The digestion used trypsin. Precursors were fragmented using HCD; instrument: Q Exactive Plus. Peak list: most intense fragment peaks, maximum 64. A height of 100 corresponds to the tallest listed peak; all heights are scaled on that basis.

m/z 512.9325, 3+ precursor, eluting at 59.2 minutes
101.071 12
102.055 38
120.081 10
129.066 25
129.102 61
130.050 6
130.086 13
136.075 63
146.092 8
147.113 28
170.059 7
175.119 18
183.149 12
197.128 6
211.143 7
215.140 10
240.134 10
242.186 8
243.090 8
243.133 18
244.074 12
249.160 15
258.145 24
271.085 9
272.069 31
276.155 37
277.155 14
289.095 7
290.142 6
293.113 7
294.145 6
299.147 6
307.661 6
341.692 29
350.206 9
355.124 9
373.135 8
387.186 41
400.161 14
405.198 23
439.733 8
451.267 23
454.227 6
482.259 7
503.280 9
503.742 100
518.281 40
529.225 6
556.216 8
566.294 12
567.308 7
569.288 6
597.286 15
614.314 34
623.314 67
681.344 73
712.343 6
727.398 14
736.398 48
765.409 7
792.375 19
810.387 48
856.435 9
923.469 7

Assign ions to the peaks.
[(147.113, "y1 +K"), (276.155, "y2 +E"), (405.198, "y3 +E"), (518.281, "y4 +L"), (681.344, "y5 +Y"), (810.387, "y6 +E"), (923.469, "y7 +L"), (712.343, "y11^2"), (242.186, "b2 +LK"), (614.314, "b5 +EDQ"), (307.661, "b5^2"), (727.398, "b6 +L"), (856.435, "b7 +E"), (129.102, "y1-H2O"), (130.086, "y1-NH3"), (258.145, "y2-H2O"), (387.186, "y3-H2O"), (792.375, "y6-H2O"), (597.286, "b5-NH3"), (299.147, "b5-NH3^2"), (215.140, "LE-CO internal"), (243.133, "LE internal"), (249.160, "YL-CO internal"), (277.155, "YL internal"), (293.113, "EY internal"), (355.124, "EDQ-H2O internal"), (373.135, "EDQ internal"), (101.071, "immonium Q"), (102.055, "immonium E"), (136.075, "immonium Y")]

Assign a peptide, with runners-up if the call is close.
LKEDQLEYLEEK (high)